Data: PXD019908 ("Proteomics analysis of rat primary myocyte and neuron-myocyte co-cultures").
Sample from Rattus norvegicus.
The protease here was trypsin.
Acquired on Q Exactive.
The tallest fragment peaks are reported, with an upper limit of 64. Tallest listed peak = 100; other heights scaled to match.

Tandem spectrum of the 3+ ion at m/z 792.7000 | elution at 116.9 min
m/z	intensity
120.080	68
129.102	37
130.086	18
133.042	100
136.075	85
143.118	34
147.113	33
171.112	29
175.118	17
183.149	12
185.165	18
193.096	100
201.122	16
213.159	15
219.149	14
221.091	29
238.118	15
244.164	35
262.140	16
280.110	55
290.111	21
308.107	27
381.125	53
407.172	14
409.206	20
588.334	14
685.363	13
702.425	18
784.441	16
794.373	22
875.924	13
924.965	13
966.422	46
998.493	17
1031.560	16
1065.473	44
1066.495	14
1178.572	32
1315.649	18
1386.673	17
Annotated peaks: 147.11 -> y1 +K; 262.14 -> y2 +D; 409.21 -> y3 +F; 794.37 -> y6 +QEQ; 966.42 -> y8 +GD; 1065.47 -> y9 +V; 1178.57 -> y10 +L; 1315.65 -> y11 +H; 1386.67 -> y12 +A; 924.97 -> y16²⁺; 998.49 -> y17²⁺ +F; 221.09 -> b2 +GY; 381.13 -> b3 +C[Carbamidomethyl]; 129.10 -> y1-H2O; 130.09 -> y1-NH3; 193.10 -> a2; 185.17 -> LV-CO internal; 213.16 -> LV internal; 280.11 -> C[Carbamidomethyl]F-CO internal; 308.11 -> C[Carbamidomethyl]F internal; 120.08 -> Imm-F; 133.04 -> Imm-C(cam); 136.08 -> Imm-Y
Match: GYC[Carbamidomethyl]FVSYLAHLVGDQEQFDK [0.99]
Chemical formula: C108H154N26O33S
Monoisotopic mass: 2375.0892 Da
Precursor error: -4.7 ppm
Explained intensity: 74%
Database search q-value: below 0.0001
Species: Rattus norvegicus
Precursor neutral mass: 2375.078 Da